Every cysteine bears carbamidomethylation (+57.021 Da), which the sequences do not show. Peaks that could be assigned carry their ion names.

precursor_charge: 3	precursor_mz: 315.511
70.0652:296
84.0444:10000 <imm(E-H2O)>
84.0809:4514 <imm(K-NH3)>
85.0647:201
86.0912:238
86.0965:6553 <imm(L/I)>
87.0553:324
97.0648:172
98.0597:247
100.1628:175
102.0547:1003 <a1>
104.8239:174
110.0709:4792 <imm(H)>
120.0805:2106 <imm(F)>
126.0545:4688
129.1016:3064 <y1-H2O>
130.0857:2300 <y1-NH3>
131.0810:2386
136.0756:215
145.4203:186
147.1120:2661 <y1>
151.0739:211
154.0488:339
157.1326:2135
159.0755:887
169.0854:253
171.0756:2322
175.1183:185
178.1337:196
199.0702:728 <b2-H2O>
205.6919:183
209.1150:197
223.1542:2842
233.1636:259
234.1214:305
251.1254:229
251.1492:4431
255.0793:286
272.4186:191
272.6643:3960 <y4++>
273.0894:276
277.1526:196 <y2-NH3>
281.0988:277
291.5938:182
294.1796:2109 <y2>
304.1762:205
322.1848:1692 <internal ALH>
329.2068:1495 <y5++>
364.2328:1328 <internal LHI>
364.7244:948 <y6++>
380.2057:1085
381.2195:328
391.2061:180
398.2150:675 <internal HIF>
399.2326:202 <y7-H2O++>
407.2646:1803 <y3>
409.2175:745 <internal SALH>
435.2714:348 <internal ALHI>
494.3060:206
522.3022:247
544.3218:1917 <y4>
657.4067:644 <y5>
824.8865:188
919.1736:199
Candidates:
1) ESALHIFK	high
PTMs: none | Calculated mass: 943.5127 Da | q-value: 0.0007 | Source protein: IPO5 (MEDL_68270, A0A8S3VRB9) | Position in protein: 146-153 | Taxon: Mytilus edulis

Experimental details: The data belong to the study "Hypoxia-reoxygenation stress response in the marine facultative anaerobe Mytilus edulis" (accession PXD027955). organism=Mytilus edulis. Experimental condition: material: digestive gland mitochondria; extract: phosphoprotein enrichment; treatment: hypoxia-reoxygenation (10 min anoxia, 15 min reoxygenation). Peptides were generated by digestion with trypsin. MS instrument: Q Exactive.